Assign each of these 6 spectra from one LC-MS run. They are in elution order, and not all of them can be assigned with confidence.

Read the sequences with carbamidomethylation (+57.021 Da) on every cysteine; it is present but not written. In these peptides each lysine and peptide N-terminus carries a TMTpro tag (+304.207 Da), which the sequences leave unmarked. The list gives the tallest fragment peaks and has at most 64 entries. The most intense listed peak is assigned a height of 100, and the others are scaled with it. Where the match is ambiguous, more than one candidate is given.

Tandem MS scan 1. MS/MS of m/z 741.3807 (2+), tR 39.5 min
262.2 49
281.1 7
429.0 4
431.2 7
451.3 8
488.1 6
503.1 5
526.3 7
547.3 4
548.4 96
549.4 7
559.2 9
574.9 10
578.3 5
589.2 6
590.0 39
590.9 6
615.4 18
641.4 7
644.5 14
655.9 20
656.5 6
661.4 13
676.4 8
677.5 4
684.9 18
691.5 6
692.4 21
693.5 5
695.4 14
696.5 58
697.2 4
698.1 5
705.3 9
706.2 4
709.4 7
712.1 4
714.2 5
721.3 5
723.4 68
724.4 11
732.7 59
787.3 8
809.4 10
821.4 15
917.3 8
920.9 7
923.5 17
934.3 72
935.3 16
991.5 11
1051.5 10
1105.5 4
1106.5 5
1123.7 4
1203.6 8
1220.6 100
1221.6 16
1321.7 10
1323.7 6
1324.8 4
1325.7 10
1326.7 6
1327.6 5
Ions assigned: 262.2 = y2; 661.4 = y6; 578.3 = b3; 692.4 = b4; 821.4 = b5; 1105.5 = b8; 1220.6 = b9; 1203.6 = b9-NH3; 991.5 = b7 or y9; 732.7 = parent-H2O^2; 693.5 = b4 iso1; 1221.6 = b9 iso1
Top hit: SVSNEGLNN(+0.98)SR [95%]

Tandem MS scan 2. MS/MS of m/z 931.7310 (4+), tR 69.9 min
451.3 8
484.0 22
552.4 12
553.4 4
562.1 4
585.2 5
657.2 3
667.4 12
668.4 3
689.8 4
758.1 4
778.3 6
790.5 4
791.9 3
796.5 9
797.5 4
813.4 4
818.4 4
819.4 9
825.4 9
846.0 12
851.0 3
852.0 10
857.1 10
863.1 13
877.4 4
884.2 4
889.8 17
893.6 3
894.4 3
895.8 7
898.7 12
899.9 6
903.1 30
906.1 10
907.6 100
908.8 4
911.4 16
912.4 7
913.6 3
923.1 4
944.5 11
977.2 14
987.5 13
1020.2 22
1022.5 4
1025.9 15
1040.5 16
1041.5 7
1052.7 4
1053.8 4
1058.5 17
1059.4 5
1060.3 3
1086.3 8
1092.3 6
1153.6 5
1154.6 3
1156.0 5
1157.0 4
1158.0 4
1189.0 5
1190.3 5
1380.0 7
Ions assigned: 451.3 = y1; 552.4 = y2; 667.4 = y3; 796.5 = y4; 911.4 = y5; 1040.5 = y6; 1153.6 = y7; 484.0 = b3^2; 1020.2 = b19^3; 1058.5 = b20^3; 893.6 = y5-H2O; 894.4 = y5-NH3; 1022.5 = y6-H2O; 825.4 = b15-H3PO4^3; 906.1 = b17-H3PO4^3; 944.5 = b18-H3PO4^3; 987.5 = b19-H3PO4^3; 977.2 = b18^3 or y14^2; 907.6 = parent-H3PO4^4; 553.4 = y2 iso1; 668.4 = y3 iso1; 797.5 = y4 iso1; 912.4 = y5 iso1; 1041.5 = y6 iso1; 1154.6 = y7 iso1
Top hit: KNDGVKESSES(+79.97)TNTTIEDEDTK [35%] / KNDGVKES(+79.97)SESTNTTIEDEDTK [15%] / KNDGVKESSEST(+79.97)NTTIEDEDTK [15%] / KNDGVKESS(+79.97)ESTNTTIEDEDTK [15%]

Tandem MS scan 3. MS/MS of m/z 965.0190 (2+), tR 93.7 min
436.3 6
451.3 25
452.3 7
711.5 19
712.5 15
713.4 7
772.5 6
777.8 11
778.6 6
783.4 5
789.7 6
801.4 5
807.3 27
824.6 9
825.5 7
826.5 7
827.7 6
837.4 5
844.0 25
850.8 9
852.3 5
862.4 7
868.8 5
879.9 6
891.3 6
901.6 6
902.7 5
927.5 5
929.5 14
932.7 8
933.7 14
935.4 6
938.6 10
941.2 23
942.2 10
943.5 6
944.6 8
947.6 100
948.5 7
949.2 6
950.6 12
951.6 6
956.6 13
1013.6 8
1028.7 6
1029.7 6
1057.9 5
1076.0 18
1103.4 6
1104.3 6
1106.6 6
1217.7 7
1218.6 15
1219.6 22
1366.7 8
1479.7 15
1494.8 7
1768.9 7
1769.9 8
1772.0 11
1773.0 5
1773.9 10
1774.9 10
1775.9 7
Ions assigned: 451.3 = y1; 711.5 = y3; 826.5 = y4; 927.5 = y5; 1028.7 = y6; 436.3 = b1; 901.6 = b6; 1103.4 = b8; 1218.6 = b9; 772.5 = a5; 452.3 = y1 iso1
Top hit: MGGYSTTTDFIK [90%]

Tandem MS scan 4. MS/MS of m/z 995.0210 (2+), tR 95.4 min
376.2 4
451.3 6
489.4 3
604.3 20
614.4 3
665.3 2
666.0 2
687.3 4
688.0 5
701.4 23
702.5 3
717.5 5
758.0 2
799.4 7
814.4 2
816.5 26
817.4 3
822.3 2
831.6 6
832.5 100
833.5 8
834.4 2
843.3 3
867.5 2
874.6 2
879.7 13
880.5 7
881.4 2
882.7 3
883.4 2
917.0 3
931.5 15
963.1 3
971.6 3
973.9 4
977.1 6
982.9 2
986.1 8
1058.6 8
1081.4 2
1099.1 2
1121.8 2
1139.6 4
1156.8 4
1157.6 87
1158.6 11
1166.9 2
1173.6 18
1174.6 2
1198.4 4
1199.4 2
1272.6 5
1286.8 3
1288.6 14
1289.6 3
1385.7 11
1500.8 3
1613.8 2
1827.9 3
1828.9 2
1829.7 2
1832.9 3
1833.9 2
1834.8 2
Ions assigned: 451.3 = y1; 614.4 = y2; 701.4 = y3; 816.5 = y4; 931.5 = y5; 1157.6 = y7; 1272.6 = y8; 1385.7 = y9; 1500.8 = y10; 1613.8 = y11; 376.2 = b1; 489.4 = b2; 604.3 = b3; 717.5 = b4; 832.5 = b5; 1058.6 = b7; 1173.6 = b8; 1288.6 = b9; 799.4 = y4-NH3; 1139.6 = y7-H2O; 814.4 = b5-H2O; 986.1 = parent-H2O^2; 702.5 = y3 iso1; 817.4 = y4 iso1; 833.5 = b5 iso1; 1158.6 = y7 iso1; 1174.6 = b8 iso1; 1289.6 = b9 iso1
Top hit: ALDLDPEN(+0.98)DSYK [99%]

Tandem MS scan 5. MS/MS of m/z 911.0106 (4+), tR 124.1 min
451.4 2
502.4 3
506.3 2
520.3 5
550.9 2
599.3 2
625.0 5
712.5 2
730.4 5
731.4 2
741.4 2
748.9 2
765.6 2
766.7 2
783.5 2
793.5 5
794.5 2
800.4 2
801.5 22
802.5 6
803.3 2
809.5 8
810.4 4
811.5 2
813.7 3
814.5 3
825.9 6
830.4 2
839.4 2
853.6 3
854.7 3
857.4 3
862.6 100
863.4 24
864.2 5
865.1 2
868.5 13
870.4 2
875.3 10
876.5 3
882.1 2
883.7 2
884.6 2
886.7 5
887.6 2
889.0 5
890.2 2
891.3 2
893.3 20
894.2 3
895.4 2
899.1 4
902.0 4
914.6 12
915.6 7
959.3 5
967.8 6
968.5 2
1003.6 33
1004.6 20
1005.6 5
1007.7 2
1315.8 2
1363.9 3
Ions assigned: 870.4 = y7; 625.0 = y11^2; 765.6 = y14^2; 862.6 = y16^2; 967.8 = y18^2; 1363.9 = y26^2; 520.3 = b2; 730.4 = b4; 801.5 = b5; 914.6 = b6; 502.4 = b2-H2O; 712.5 = b4-H2O; 783.5 = b5-H2O; 731.4 = b4 iso1; 802.5 = b5 iso1; 915.6 = b6 iso1
Top hit: SQPLALPPPPPPPLPLPPPPSPPLADEQPEPR picked at isotope +1 [90%]

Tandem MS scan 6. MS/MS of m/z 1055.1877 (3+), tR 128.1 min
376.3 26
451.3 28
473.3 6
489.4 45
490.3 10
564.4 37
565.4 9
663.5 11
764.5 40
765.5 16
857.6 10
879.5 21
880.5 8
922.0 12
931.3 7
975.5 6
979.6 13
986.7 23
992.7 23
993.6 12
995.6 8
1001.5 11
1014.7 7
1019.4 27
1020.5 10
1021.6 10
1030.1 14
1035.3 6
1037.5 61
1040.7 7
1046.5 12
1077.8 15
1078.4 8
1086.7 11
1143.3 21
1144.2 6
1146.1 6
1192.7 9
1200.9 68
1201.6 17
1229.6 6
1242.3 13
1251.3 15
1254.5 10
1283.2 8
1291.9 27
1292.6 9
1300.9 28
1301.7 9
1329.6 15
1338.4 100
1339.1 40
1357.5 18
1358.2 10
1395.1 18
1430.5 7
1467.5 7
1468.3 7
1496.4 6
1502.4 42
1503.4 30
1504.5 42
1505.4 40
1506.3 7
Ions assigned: 451.3 = y1; 564.4 = y2; 663.5 = y3; 764.5 = y4; 879.5 = y5; 992.7 = y6; 1192.7 = y8; 1254.5 = y19^2; 1338.4 = y21^2; 1395.1 = y22^2; 376.3 = b1; 489.4 = b2; 1046.5 = b8; 1030.1 = b16^2; 1086.7 = b17^2; 1143.3 = b18^2; 1200.9 = b19^2; 1251.3 = b20^2; 1300.9 = b21^2; 1357.5 = b22^2; 975.5 = y6-NH3; 1242.3 = b20-H2O^2; 986.7 = b15^2 or y14-NH3^2; 490.3 = b2 iso1; 565.4 = y2 iso1; 765.5 = y4 iso1; 880.5 = y5 iso1; 993.6 = y6 iso1
Top hit: AIPAGCGDEEEEEEESILDTVLK with a sodium ion in place of a proton (+21.982 Da) (unlocalised) [90%]

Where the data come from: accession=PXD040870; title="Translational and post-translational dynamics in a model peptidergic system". Source organism: Rattus norvegicus. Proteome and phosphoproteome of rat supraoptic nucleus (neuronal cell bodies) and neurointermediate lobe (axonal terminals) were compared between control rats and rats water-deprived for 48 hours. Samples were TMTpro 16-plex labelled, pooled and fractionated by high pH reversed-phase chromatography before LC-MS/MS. Recorded for this sample: strain: Sprague Dawley; material: supraoptic nucleus (neuronal cell bodies); group: treatments mixed within TMT plex: control and 48 h water deprivation; fraction: 13. The proteins had been digested by trypsin. Measured on Orbitrap Fusion Lumos (CID). Expect fragment mass errors of up to 0.5 m/z.